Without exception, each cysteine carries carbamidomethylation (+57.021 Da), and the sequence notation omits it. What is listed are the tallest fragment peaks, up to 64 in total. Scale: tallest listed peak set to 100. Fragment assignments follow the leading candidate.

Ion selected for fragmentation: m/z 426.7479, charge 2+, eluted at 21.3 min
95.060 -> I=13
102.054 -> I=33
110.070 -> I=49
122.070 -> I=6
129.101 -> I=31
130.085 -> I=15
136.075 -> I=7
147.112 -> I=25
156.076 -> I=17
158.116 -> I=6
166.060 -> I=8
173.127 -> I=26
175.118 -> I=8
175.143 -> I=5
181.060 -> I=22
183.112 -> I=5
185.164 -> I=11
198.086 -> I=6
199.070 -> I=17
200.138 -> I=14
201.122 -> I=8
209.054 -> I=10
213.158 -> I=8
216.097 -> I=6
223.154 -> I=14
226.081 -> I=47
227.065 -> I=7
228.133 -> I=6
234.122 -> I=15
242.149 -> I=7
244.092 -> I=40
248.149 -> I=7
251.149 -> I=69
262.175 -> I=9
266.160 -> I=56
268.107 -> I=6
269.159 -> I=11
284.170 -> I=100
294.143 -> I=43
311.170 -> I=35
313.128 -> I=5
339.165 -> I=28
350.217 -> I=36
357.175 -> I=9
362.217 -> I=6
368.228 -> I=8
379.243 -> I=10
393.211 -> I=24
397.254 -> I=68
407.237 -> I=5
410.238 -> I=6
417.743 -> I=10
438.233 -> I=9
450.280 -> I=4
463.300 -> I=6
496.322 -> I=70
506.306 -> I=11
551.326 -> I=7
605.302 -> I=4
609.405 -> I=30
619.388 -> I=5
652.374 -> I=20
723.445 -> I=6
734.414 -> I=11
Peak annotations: y1 +K = 147.112 | y2 +H = 284.170 | y3 +L = 397.254 | y4 +V = 496.322 | y5 +I = 609.405 | y6 +N = 723.445 | b2 +EN = 244.092 | b3 +I = 357.175 | y1-H2O = 129.101 | y1-NH3 = 130.085 | y2-H2O = 266.160 | y3-H2O = 379.243 | b2-H2O = 226.081 | b2-NH3 = 227.065 | b3-H2O = 339.165 | b4-H2O = 438.233 | a1 = 102.054 | a2 = 216.097 | precursor-H2O^2 = 417.743 | int. IV-CO = 185.164 | int. NI-CO = 200.138 | int. IV = 213.158 | int. LH-CO = 223.154 | int. NI = 228.133 | int. LH = 251.149 | int. VLH = 350.217 | int. IVLH = 463.300 | immonium H = 110.070
Sequence: ENIVLHK
Match probability: 0.99
Elemental formula: C38H65N11O11
Calculated mass: 851.4865 Da
Backbone bonds with an ion: 6 of 6
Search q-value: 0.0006
Species: Flavobacterium johnsoniae
Precursor neutral mass: 851.481 Da
Order not fixed by the main ion series: none

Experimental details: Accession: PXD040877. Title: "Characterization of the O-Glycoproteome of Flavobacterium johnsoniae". The sample was taken from Flavobacterium johnsoniae UW101. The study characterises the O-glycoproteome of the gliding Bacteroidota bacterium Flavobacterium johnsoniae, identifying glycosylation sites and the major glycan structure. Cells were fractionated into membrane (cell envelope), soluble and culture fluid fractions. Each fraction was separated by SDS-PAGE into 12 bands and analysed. Experimental condition: strain: UW101; material: soluble fraction; extract: SDS-PAGE gel bands, trypsin digest. For digestion, trypsin was used. Instrument used: Orbitrap Fusion Lumos.